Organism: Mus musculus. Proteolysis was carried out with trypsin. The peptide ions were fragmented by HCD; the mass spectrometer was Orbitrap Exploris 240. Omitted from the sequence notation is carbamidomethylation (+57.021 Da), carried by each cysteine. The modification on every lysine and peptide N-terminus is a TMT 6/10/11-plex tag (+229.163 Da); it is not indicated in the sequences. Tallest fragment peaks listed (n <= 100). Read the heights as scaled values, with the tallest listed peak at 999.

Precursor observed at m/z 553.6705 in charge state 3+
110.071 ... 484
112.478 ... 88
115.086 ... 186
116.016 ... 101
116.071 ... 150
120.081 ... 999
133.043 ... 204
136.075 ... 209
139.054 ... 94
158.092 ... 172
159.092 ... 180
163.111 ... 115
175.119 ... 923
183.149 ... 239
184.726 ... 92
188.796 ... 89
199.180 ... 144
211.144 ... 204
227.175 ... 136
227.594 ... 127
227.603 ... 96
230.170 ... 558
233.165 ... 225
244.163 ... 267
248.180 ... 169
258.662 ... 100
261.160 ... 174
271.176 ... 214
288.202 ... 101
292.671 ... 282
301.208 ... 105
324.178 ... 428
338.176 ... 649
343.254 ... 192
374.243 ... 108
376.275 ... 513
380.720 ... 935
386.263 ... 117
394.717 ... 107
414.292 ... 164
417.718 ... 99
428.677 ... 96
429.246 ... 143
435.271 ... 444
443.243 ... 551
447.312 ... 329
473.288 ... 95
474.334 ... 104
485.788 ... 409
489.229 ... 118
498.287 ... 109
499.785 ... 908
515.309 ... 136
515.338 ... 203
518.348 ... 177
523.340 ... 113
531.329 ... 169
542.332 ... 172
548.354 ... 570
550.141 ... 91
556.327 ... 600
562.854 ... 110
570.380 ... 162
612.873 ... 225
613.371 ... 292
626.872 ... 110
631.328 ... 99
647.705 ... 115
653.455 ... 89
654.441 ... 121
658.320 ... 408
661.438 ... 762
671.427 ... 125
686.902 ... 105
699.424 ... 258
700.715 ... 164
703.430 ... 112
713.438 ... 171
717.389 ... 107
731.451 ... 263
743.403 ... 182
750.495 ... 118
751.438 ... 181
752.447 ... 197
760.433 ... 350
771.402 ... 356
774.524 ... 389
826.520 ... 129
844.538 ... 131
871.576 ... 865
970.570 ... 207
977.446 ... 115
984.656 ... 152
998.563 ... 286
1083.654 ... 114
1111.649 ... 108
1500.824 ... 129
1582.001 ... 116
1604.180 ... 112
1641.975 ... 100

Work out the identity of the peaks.
120.081: Imm-F; 133.043: Imm-C(cam); 158.092: y1-NH3; 175.119: y1; 183.149: internal-LP-CO; 199.180: internal-LI-CO; 211.144: internal-LP; 227.175: internal-LI; 230.170: intact tag; 233.165: internal-IF-CO; 261.160: internal-IF; 271.176: y2-NH3; 288.202: y2; 338.176: b3^2+; 374.243: internal-IIF; 394.717: b4^2+; 435.271: y3; 443.243: b5^2+; 498.287: b2-NH3; 499.785: b6^2+; 515.309: b2; 531.329: y4-NH3; 548.354: y4; 556.327: b7^2+; 612.873: b8^2+; 613.371: b8^2+ isotope; 658.320: b3-NH3; 661.438: y5; 771.402: b4-NH3; 774.524: y6; 871.576: y7; 970.570: a6; 984.656: y8; 998.563: b6; 1083.654: a7; 1111.649: b7

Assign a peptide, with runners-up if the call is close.
- RECLPLIIFLR [99%]

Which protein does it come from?
Small ribosomal subunit protein eS4 (Rps4x, P62702), residues 39 to 49.

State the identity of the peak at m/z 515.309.
What appears at m/z 515.309 is b2, namely the first 2 residues (RE), charge 1+.

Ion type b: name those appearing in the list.
b2, b3, b4, b5, b6, b7 and b8.